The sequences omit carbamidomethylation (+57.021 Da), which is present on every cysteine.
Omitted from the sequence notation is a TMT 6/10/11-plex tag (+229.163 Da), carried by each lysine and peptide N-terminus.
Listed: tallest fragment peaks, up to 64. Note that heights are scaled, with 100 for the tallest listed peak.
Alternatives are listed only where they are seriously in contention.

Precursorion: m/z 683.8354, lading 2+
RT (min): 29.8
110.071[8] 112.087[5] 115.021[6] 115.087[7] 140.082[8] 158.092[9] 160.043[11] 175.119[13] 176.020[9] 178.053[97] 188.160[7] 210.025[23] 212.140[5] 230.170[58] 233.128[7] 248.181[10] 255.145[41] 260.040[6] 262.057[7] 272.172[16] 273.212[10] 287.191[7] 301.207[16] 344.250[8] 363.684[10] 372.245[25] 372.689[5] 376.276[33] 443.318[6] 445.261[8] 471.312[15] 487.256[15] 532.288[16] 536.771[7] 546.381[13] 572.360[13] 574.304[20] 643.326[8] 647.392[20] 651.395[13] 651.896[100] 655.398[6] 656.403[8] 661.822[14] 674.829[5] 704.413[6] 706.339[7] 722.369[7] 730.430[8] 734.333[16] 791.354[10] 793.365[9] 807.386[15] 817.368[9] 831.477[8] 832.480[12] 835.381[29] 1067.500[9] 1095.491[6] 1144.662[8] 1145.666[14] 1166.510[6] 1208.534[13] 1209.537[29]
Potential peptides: {"GTGECTPYPR": 0.99}
Modifications: only the fixed ones
Chemical formula: C55[13C]4H92N15[15N]O19S
Error: +0.9 ppm
Share of listed intensity explained: 31%
Cleavages seen: 7 of 9
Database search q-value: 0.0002
Measured neutral mass: 1365.656 Da
Order not fixed by the main ion series: T2-G3, P7-Y8
Matched peaks: 112.087 [R-NH3 immonium], 158.092 [y1-NH3], 175.119 [y1], 230.170 [tag ion], 255.145 [y2-NH3], 272.172 [y2], 287.191 [b1], 445.261 [b3], 532.288 [y4], 574.304 [b4], 674.829 [p-H2O^2], 706.339 [a5], 734.333 [b5], 793.365 [y6], 807.386 [a6], 817.368 [b6-H2O], 835.381 [b6], 1067.500 [a8], 1095.491 [b8]

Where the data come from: The protein sample was treated with trypsin for digestion.